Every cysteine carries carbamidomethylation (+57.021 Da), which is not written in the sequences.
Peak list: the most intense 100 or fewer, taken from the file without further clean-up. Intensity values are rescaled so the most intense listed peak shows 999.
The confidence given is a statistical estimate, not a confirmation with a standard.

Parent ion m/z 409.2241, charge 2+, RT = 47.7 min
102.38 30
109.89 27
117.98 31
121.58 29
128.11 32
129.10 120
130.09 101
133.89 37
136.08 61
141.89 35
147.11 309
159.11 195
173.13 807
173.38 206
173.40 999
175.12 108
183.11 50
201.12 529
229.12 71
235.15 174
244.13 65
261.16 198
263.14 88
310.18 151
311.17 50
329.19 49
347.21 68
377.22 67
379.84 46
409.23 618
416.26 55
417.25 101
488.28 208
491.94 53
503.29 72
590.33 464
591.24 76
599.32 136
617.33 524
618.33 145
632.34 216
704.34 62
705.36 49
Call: SLEAGVNK
Assignment confidence: probable, 90%
Calculated monoisotopic mass: 816.4341 Da
Explained intensity: 52%
Bond coverage: 5 of 7
Source protein: Chaperonin GroEL (groEL2, A0A0D8FX83)
Location: 14-21
Taxon: Ferrimicrobium acidiphilum
Ions assigned: a2 173.13 | prec++ 409.23 | b2 201.12 | y6 617.33 | y1 147.11 | y5 488.28 | y2 261.16 | y6 M+1 618.33 | y6-H2O 599.32 | y1-H2O 129.10 | y1-NH3 130.09 | y4 417.25 | y2-NH3 244.13 | b2-H2O 183.11

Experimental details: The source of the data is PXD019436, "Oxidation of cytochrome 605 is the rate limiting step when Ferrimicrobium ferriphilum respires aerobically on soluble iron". Origin (species): Ferrimicrobium acidiphilum DSM 19497. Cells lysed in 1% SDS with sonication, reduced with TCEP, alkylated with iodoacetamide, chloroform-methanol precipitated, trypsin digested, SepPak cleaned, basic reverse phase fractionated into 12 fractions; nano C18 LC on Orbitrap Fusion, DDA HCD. Conditions of this sample: run type: fraction series; strain: DSM 19497; material: cells; fraction: basic reverse phase fraction 01. Peptides were produced with trypsin as the protease. Spectra from Orbitrap Fusion, fragmentation method HCD.